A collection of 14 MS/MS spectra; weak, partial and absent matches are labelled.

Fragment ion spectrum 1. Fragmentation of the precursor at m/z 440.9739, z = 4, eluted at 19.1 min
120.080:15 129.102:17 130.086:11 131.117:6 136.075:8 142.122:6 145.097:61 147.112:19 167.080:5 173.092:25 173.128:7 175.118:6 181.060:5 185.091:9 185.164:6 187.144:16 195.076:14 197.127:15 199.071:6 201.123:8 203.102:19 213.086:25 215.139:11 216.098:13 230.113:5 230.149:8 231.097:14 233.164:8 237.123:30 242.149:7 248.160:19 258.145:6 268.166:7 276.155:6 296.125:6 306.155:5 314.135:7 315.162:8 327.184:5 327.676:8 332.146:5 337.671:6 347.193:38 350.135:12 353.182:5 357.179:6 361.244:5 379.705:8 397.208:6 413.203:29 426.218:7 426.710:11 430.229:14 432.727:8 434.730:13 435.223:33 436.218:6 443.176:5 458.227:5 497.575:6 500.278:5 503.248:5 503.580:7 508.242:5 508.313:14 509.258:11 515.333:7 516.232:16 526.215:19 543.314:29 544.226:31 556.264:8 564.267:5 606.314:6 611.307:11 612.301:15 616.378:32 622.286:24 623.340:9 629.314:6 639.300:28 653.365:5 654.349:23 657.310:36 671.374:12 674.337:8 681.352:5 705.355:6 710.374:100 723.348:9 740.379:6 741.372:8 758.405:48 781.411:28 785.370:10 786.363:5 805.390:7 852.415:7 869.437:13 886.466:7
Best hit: QSVFKDFYELEPEK isolated at M+2
Estimated probability: 0.35
Assignments: y1 (147.112) | y1-H2O (129.102) | immonium F (120.080) | b2 (216.098) | b7++ (426.710) | y1-NH3 (130.086) | immonium Y (136.075) | b3 (315.162) | b7 (852.415) | y2 (276.155) | y2-H2O (258.145) | b10++ (629.314) | p-NH3++++ (436.218) | b2-NH3 (199.071) | b6 (705.355) | b8++ (508.242) | b6++ (353.182)

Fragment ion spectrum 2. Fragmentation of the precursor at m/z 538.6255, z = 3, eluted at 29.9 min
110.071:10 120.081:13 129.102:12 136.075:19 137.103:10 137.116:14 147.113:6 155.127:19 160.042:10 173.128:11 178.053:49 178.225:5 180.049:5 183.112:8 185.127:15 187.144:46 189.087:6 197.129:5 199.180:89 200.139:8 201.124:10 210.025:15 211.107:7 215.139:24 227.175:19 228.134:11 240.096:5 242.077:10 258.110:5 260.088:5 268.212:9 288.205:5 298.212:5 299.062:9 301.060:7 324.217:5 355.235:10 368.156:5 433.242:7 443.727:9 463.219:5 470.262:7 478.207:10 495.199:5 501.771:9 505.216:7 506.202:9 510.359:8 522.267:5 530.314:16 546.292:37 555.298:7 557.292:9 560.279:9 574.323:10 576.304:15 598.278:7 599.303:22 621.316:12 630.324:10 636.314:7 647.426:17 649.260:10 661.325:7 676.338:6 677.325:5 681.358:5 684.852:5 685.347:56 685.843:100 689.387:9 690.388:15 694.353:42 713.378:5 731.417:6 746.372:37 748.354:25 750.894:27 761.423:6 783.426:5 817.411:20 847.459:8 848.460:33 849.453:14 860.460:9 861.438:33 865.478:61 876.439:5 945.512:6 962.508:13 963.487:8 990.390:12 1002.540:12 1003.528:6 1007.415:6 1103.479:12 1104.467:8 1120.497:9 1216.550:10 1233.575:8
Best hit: LIQEQHPEEELIK[Label:13C(6)15N(2)]
Estimated probability: 0.99
Intensity explained: 37%
Assignments: y11-NH3++ (685.843) | a2 (199.180) | y7 (865.478) | y11-H2O++ (685.347) | y11++ (694.353) | y12++ (750.894) | b2 (227.175) | y1 (155.127) | y1-H2O (137.116) | y10-H2O++ (621.316) | y8 (1002.540) | y10++ (630.324) | immonium H (110.071) | b3 (355.235) | b10-NH3 (1216.550) | y9-NH3++ (557.292) | y2 (268.212) | y8++ (501.771) | b10 (1233.575) | y7++ (433.242)

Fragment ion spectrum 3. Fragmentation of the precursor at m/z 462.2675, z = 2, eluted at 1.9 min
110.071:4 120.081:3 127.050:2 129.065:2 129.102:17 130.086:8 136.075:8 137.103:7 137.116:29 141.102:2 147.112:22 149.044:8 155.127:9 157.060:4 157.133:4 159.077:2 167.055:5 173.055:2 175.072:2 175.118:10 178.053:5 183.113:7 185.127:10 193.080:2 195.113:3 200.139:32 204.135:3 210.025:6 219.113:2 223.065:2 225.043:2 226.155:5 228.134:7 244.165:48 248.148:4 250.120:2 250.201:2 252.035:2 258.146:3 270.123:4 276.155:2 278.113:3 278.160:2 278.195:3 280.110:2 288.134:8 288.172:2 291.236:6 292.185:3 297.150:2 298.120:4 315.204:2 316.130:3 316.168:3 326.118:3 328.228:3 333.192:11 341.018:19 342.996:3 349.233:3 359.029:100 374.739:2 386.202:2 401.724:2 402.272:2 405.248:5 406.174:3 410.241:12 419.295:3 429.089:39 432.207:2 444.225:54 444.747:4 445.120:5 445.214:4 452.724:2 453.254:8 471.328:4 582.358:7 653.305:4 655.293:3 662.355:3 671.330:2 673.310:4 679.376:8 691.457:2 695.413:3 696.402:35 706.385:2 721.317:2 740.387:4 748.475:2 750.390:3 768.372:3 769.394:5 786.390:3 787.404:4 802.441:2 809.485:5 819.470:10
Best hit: NLNYQK[Label:13C(6)15N(2)]K[Label:13C(6)15N(2)]
Estimated probability: 0.90
Intensity explained: 21%
Assignments: y5 (696.402) | a2 (200.139) | y1-H2O (137.116) | y1 (155.127) | y5-NH3 (679.376) | immonium Y (136.075) | y4 (582.358) | b2 (228.134) | y2 (291.236) | y6++ (405.248) | y6 (809.485) | y3 (419.295) | y3-NH3 (402.272)

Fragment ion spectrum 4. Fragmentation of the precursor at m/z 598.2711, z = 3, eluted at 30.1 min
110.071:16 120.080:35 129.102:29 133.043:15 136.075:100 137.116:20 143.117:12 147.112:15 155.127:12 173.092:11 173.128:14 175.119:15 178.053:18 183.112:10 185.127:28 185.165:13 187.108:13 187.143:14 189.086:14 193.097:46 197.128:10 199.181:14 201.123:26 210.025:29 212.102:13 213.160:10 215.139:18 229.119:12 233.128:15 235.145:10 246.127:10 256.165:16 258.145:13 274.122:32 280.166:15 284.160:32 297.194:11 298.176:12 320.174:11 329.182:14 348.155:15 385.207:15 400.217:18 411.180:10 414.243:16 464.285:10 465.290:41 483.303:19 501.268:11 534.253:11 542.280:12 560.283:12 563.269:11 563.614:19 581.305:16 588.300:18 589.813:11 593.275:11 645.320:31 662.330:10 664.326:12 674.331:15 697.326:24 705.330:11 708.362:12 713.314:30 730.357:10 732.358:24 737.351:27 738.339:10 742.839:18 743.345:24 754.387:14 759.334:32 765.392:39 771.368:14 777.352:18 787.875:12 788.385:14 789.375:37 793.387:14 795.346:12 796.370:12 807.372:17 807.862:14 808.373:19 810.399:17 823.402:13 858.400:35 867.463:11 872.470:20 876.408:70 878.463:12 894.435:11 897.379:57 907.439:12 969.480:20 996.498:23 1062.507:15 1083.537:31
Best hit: GYYSPYSVSGSGSTAGSR[Label:13C(6)15N(4)]
Estimated probability: 0.99
Intensity explained: 25%
Assignments: immonium Y (136.075) | y10 (876.408) | a2 (193.097) | y9 (789.375) | y10-H2O (858.400) | y7 (645.320) | y1 (185.127) | y8 (732.358) | y6 (588.300) | y4 (400.217) | y12 (1062.507) | int(YSP) (348.155) | y9-H2O (771.368) | y3 (329.182) | y15++ (705.330) | y5 (501.268)

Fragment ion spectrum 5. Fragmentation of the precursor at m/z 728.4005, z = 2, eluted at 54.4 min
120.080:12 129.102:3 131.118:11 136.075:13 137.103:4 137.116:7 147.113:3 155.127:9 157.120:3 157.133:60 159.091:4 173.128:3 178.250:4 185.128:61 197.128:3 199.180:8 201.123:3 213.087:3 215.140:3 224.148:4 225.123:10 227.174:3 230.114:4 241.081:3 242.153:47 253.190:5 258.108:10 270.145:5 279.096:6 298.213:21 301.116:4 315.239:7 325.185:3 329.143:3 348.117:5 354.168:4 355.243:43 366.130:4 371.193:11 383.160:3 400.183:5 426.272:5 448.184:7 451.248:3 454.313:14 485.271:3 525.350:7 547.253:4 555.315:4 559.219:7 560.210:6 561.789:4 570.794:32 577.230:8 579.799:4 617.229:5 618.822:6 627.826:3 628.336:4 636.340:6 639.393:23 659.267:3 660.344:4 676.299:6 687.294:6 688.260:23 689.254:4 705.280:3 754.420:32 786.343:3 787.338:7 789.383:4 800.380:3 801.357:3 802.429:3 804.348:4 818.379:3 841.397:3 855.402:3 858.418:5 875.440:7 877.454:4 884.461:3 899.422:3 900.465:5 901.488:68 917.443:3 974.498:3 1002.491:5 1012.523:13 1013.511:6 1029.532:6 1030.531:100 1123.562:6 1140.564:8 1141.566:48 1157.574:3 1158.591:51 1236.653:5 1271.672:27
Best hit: ALLQEFDNAVLSK[Label:13C(6)15N(2)]
Estimated probability: 0.99
Intensity explained: 68%
Assignments: y9 (1030.531) | y8 (901.488) | b2 (185.128) | a2 (157.133) | y10 (1158.591) | y10-NH3 (1141.566) | y3 (355.243) | y7 (754.420) | y10-H2O++ (570.794) | y11 (1271.672) | y6 (639.393) | b3 (298.213) | y4 (454.313) | y9-H2O (1012.523) | immonium F (120.080) | int(LQE) (371.193) | int(QE) (258.108) | y1 (155.127) | int(LL-CO) (199.180) | y5 (525.350) | y1-H2O (137.116) | int(FDNA) (448.184) | y11++ (636.340) | y9-NH3 (1013.511) | b9 (1002.491) | b4 (426.272) | int(DNAV) (400.183) | int(DNA) (301.116) | y2-H2O (224.148) | y10++ (579.799) | int(QE-CO) (230.114) | b5 (555.315) | int(LS-CO) (173.128) | int(LS) (201.123) | y8-NH3 (884.461) | int(LL) (227.174) | y11-NH3++ (627.826) | y8++ (451.248) | a9 (974.498) | b7-NH3 (800.380)

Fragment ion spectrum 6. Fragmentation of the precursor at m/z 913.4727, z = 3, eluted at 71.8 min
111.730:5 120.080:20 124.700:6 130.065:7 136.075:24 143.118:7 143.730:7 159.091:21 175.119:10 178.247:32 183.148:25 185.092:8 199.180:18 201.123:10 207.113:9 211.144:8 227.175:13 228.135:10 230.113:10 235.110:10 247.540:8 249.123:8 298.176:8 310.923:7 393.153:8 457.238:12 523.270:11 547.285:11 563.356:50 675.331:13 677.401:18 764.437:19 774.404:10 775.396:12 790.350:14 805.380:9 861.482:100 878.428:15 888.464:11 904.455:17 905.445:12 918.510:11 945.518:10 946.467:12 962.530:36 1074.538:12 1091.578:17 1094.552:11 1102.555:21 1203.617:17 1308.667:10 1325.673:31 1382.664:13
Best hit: LLYGESPWGVTPISFETPSNPPLAR[Label:13C(6)15N(4)]
Estimated probability: 0.90
Intensity explained: 66%
Assignments: y8 (861.482) | y5 (563.356) | y9 (962.530) | y12 (1325.673) | int(PI-CO) (183.148) | immonium Y (136.075) | b10 (1102.555) | immonium W (159.091) | immonium F (120.080) | y7 (764.437) | a2 (199.180) | y6 (677.401) | b11 (1203.617) | y10 (1091.578) | int(PISFET) (675.331) | b2 (227.175) | y10-NH3 (1074.538) | b8 (946.467) | y17-NH3++ (888.464) | y12-NH3 (1308.667) | int(SF) (235.110) | int(VT) (201.123) | y9-NH3 (945.518) | int(SF-CO) (207.113) | int(SP) (185.092) | int(PI) (211.144) | int(VTP) (298.176)

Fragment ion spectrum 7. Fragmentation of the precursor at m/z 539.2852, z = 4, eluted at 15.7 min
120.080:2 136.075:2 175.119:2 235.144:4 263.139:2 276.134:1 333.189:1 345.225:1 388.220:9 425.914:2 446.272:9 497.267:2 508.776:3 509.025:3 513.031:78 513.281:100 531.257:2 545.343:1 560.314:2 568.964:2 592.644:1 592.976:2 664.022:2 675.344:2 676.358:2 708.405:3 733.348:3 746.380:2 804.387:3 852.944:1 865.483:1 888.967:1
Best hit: [Carbamidomethyl]-RRQEQIQAMPLADSQAVR
Estimated probability: 0.25
Not ruled out: RRQEQIQAM[Carbamidomethyl]PLADSQAVR [0.05]
Positional isomers that this scan does not fully resolve.
Assignments (first sequence): y5 (560.314) | y7 (746.380) | y1 (175.119) | y6 (675.344) | y3 (345.225)

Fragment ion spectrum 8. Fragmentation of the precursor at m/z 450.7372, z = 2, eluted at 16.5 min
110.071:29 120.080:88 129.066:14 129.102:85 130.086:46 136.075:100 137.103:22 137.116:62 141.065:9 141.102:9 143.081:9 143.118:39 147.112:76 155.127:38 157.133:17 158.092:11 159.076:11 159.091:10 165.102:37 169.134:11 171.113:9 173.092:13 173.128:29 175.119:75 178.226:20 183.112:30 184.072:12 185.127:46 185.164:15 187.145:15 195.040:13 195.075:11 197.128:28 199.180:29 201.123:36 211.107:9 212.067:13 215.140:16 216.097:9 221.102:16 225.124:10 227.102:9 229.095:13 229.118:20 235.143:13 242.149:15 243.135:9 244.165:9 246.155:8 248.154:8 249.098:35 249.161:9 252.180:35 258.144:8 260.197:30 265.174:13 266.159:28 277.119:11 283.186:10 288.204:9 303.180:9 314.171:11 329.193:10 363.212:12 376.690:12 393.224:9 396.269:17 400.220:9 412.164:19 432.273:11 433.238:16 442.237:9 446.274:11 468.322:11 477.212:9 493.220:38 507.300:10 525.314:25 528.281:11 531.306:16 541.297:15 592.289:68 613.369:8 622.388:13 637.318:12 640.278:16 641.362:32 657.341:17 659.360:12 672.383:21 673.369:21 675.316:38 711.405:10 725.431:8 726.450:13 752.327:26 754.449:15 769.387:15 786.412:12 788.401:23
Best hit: NNFEIQK[Label:13C(6)15N(2)]
Estimated probability: 0.90
Intensity explained: 16%
Assignments: immonium F (120.080) | y1-H2O (137.116) | y1 (155.127) | y2-NH3 (266.159) | y4 (525.314) | y5 (672.383) | y3 (396.269) | y6-NH3 (769.387) | b2 (229.095) | y2-H2O (265.174) | b2-NH3 (212.067) | y4-H2O (507.300) | y2 (283.186)

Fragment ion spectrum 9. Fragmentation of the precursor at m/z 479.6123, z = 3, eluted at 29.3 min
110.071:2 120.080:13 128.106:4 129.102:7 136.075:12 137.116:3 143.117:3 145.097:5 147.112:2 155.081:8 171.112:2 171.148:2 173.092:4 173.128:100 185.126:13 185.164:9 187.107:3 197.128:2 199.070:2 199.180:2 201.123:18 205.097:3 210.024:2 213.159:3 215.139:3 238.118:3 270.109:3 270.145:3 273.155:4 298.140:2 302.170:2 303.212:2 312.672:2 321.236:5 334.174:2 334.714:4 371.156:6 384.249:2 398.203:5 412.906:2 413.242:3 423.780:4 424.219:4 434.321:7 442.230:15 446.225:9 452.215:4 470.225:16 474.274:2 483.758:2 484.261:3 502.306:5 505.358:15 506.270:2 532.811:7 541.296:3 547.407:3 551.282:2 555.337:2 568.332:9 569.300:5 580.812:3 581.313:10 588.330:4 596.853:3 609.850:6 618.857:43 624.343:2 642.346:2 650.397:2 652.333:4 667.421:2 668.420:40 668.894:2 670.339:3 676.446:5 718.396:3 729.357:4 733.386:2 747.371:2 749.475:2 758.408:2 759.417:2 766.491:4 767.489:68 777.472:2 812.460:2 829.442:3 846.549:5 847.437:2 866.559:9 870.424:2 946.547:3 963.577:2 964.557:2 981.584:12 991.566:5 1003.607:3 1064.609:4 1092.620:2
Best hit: no peptide assigned

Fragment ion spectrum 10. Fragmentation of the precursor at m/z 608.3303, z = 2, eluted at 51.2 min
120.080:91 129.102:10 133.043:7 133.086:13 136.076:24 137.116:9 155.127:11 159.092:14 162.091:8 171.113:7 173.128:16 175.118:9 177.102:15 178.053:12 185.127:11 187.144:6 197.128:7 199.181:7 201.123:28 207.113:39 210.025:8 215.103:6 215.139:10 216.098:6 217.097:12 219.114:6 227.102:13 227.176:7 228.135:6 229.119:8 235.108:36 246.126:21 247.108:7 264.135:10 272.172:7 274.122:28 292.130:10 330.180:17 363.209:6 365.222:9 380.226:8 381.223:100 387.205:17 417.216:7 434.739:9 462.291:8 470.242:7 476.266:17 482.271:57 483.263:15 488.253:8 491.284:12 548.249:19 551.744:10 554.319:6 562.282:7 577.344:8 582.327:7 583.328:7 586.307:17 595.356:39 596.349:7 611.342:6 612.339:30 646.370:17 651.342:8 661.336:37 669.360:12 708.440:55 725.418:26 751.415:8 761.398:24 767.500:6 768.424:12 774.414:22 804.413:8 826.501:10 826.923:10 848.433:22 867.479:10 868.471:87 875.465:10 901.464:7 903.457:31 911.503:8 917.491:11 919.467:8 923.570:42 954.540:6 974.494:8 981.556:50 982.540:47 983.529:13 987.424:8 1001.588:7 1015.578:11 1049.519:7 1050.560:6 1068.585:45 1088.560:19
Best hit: FSLC[Carbamidomethyl]ILTPEK[Label:13C(6)15N(2)]
Estimated probability: 0.99
Intensity explained: 41%
Assignments: y3 (381.223) | immonium F (120.080) | y7 (868.471) | y4 (482.271) | y6 (708.440) | y8 (981.556) | y9 (1068.585) | a2 (207.113) | y5 (595.356) | b2 (235.108) | b3-H2O (330.180) | int(LC[Carbamidomethyl]I) (387.205) | b2-H2O (217.097) | y8++ (491.284) | y1 (155.127) | y7++ (434.739) | y1-H2O (137.116) | y5-H2O (577.344) | int(C[Carbamidomethyl]ILT) (488.253) | immonium C(cam) (133.043) | y3-H2O (363.209)

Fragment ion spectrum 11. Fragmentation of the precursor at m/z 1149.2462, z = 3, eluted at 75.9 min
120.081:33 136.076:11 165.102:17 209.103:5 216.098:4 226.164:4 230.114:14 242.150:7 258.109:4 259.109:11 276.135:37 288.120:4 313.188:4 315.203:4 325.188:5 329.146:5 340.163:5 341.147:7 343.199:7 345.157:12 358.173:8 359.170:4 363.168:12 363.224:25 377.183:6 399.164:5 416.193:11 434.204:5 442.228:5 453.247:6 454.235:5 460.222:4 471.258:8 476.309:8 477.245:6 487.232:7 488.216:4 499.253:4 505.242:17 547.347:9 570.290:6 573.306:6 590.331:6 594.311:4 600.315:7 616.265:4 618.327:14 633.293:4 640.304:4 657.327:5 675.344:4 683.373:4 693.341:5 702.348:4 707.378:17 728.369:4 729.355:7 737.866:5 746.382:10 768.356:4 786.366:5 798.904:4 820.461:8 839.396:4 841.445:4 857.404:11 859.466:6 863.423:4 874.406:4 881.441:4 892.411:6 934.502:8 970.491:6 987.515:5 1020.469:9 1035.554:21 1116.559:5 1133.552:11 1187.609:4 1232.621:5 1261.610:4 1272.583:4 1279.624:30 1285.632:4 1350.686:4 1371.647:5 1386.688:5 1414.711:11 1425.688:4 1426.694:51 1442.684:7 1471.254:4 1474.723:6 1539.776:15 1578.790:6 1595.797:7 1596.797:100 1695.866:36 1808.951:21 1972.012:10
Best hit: FQSAAIGALQEASEAYLVGLFEDTNLC[Carbamidomethyl]AIHAK[Label:13C(6)15N(2)]
Estimated probability: 0.99
Intensity explained: 75%
Assignments: y14 (1596.797) | y12 (1426.694) | b2 (276.135) | y15 (1695.866) | immonium F (120.081) | y11 (1279.624) | y3 (363.224) | y16 (1808.951) | y9 (1035.554) | b5 (505.242) | y6 (707.378) | y13 (1539.776) | b6 (618.327) | int(SAA) (230.114) | b3-H2O (345.157) | b3 (363.168) | b4-H2O (416.193) | y10-NH3 (1133.552) | b2-NH3 (259.109) | y26++ (1414.711) | immonium Y (136.076) | y17 (1972.012) | b8 (746.382) | y5 (547.347) | y8 (934.502) | y4 (476.309) | int(QSAA) (358.173) | y7 (820.461) | int(LQ) (242.150) | b8-NH3 (729.355) | int(SAAI) (343.199) | b5-H2O (487.232) | b6-H2O (600.315) | b15 (1474.723) | a5 (477.245) | b9 (859.466) | a6 (590.331) | y14-H2O (1578.790) | int(QEA) (329.146) | int(HA) (209.103) | b4 (434.204) | int(ALQE) (442.228) | int(ALQ) (313.188) | b7 (675.344) | b5-NH3 (488.216) | int(QE) (258.109) | int(EAS) (288.120) | y23-NH3++ (1285.632) | y11-H2O (1261.610) | b8-H2O (728.369) | y14++ (798.904) | y27++ (1471.254) | b12 (1187.609) | y24++ (1350.686) | int(QS) (216.098) | y2 (226.164)

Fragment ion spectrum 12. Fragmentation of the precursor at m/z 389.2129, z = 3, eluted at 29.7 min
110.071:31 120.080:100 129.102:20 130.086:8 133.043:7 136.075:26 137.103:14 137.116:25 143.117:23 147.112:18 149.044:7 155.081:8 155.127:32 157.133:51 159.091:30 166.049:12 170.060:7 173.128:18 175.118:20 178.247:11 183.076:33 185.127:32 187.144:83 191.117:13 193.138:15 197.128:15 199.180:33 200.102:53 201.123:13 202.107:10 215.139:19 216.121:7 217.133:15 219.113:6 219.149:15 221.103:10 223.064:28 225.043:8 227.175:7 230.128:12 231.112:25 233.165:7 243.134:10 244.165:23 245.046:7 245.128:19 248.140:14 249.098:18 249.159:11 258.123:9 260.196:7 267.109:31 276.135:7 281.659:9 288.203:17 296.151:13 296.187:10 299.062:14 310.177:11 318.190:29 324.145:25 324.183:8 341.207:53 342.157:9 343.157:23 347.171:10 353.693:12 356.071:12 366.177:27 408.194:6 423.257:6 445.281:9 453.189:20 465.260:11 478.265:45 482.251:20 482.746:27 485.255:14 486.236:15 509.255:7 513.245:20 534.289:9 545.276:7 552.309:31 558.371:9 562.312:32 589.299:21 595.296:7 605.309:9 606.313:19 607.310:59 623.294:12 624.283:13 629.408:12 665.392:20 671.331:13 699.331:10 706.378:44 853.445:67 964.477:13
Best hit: LAQFVEHWK[Label:13C(6)15N(2)]
Estimated probability: 0.99
Intensity explained: 39%
Assignments: immonium F (120.080) | y6 (853.445) | y4 (607.310) | y2 (341.207) | a2 (157.133) | y3 (478.265) | y5 (706.378) | b2 (185.127) | y1 (155.127) | immonium H (110.071) | immonium W (159.091) | y7-NH3++ (482.746) | int(VEH) (366.177) | y1-H2O (137.116) | y4-H2O (589.299) | int(FVEH) (513.245) | y7-H2O++ (482.251) | int(EHW) (453.189) | y7-NH3 (964.477) | b6-NH3 (671.331) | y5++ (353.693) | int(AQF) (347.171) | y2-NH3 (324.183)

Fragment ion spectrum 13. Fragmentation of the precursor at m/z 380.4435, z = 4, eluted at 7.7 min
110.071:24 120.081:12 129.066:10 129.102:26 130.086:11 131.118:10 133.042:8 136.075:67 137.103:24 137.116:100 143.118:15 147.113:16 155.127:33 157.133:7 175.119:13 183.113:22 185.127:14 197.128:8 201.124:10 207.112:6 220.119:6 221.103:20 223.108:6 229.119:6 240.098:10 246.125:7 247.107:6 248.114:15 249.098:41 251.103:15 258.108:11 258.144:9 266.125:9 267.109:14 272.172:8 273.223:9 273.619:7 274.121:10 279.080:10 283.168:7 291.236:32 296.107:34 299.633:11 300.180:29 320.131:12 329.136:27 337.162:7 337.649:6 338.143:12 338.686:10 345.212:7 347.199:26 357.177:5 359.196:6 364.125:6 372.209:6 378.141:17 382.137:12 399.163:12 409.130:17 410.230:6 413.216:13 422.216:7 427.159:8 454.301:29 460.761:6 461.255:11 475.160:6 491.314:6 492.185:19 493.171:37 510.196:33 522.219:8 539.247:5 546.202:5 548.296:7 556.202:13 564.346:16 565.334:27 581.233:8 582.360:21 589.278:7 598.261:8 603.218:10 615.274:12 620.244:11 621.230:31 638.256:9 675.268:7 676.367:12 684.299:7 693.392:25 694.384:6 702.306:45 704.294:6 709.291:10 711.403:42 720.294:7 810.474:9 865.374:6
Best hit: AQHEDQVEQYK[Label:13C(6)15N(2)]K[Label:13C(6)15N(2)]
Estimated probability: 0.99
Intensity explained: 37%
Assignments: y1-H2O (137.116) | immonium Y (136.075) | y5 (711.403) | y1 (155.127) | int(QHED) (510.196) | y2 (291.236) | y3 (454.301) | y4-NH3 (565.334) | y5-H2O++ (347.199) | y5-H2O (693.392) | immonium H (110.071) | y4 (582.360) | y4-H2O (564.346) | int(HED) (382.137) | y7-NH3++ (461.255) | b6 (709.291) | y6 (810.474) | b5 (581.233) | y4-NH3++ (283.168) | b3 (337.162) | y7-H2O++ (460.761) | int(HED-H2O) (364.125) | int(QVE) (357.177)

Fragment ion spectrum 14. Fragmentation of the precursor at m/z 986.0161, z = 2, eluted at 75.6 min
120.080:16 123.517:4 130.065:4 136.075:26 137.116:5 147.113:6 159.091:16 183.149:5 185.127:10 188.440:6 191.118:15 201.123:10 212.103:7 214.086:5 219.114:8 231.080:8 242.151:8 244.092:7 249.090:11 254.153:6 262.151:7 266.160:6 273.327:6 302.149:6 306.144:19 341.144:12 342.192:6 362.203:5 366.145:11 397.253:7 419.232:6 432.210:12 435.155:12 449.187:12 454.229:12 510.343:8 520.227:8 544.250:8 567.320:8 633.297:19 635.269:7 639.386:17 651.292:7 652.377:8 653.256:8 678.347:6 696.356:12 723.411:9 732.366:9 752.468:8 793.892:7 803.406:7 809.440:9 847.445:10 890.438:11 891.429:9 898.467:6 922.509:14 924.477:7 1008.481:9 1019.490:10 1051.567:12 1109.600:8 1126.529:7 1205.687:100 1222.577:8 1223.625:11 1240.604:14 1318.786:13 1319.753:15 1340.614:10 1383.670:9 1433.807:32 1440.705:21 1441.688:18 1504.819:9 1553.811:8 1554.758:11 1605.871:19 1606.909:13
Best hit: AFM[Oxidation]TADLPNELIELLEK[Label:13C(6)15N(2)]
Estimated probability: 0.99
Intensity explained: 40%
Assignments: y10 (1205.687) | y12 (1433.807) | y14 (1605.871) | y5 (639.386) | immonium F (120.080) | a2 (191.118) | y11 (1318.786) | int(M[Oxidation]TAD) (435.155) | int(LPNE) (454.229) | int(PNE) (341.144) | b4-H2O (449.187) | int(PNELIE) (696.356) | b3 (366.145) | y13 (1504.819) | y4 (510.343) | y6 (752.468) | b5-H2O (520.227) | b2 (219.114) | b6 (653.256) | y3 (397.253) | y2-H2O (266.160) | b3-CH4SO (302.149) | y1-H2O (137.116)

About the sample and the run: The sample material stems from Homo sapiens. The digestion used trypsin. Instrument: Orbitrap Fusion Lumos, HCD.